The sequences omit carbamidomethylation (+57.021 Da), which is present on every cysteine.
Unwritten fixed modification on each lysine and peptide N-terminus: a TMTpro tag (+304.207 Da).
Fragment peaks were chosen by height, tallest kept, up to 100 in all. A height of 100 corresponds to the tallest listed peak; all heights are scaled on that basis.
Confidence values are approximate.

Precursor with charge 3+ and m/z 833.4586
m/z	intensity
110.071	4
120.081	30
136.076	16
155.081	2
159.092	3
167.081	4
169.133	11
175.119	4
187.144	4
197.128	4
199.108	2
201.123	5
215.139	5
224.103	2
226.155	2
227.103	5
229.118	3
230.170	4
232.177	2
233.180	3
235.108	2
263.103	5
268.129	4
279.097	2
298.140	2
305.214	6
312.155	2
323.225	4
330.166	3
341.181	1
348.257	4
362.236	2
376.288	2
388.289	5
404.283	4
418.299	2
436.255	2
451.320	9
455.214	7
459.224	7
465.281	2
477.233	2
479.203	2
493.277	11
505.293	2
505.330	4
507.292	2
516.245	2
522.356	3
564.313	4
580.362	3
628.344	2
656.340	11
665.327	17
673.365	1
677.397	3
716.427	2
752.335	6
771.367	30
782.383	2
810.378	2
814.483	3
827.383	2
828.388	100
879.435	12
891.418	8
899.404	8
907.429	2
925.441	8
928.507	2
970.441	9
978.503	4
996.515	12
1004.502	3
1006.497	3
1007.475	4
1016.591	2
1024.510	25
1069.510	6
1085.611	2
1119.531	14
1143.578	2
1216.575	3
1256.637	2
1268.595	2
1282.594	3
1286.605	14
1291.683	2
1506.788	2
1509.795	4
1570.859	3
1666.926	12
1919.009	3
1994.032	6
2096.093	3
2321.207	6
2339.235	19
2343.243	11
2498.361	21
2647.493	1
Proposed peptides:
#1 VTPNPDLLDLVQTADEK and a sodium ion in place of a proton (+21.982 Da), position not fixed by the fragments (prob. 40%)
Neutral mass: 2497.354 Da
Annotated peaks: tag ion at 305.214 | a1 at 376.288 | b1 at 404.283 | y1 at 451.320 | b2 at 505.330 | y2 at 580.362 | b4 at 716.427 | b6 at 928.507 | y6-NH3 at 978.503 | b9 at 1291.683 | y11 at 1570.859 | b15 at 1919.009 | y15 at 1994.032 | p at 2498.361

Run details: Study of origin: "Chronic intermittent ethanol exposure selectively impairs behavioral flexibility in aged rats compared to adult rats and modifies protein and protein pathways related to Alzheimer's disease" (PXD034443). The origin of the sample is Rattus norvegicus. Experimental condition: material: hippocampus; time: aged (70 weeks old at start); tmt mix: ethanol gavage and water gavage rats; fraction: 23. Cleaved with trypsin. The mass spectrometer was Q Exactive HF.